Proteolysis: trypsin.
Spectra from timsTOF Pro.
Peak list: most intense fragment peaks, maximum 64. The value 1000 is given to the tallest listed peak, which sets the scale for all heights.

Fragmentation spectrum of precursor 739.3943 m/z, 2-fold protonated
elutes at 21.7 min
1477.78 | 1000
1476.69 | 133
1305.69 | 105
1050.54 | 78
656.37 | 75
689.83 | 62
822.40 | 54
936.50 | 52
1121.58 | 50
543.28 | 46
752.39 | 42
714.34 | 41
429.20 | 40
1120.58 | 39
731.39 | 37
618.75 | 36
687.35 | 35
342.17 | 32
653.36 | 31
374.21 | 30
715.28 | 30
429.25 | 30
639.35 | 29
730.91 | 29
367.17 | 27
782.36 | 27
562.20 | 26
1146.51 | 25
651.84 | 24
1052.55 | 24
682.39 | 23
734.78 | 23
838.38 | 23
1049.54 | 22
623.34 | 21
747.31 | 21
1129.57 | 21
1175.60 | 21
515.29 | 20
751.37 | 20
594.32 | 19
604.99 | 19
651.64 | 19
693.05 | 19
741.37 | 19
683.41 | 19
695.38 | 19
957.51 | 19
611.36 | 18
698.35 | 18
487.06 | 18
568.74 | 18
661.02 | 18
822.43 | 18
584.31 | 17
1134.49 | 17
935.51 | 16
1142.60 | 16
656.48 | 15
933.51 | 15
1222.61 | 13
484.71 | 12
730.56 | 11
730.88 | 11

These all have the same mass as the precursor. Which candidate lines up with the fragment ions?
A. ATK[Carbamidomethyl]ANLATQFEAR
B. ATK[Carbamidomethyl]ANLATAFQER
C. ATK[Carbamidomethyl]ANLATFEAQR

Best fit: C
The matched b and y ions number 9 for A, 9 for B and 11 for C.

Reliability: high
Annotated peaks: 374.21 [y3]; 751.37 [y6]; 822.40 [y7]; 935.51 [y8]; 1049.54 [y9]; 1120.58 [y10]; 1305.69 [y11]; 429.25 [b4]; 543.28 [b5]; 656.37 [b6]; 1175.60 [b11]; 639.35 [b6-NH3]; 957.51 [b9-H2O]; 515.29 [a5]; 730.88 [precursor-NH3++]; 1477.78 [precursor]; 1121.58 [y10 M+1]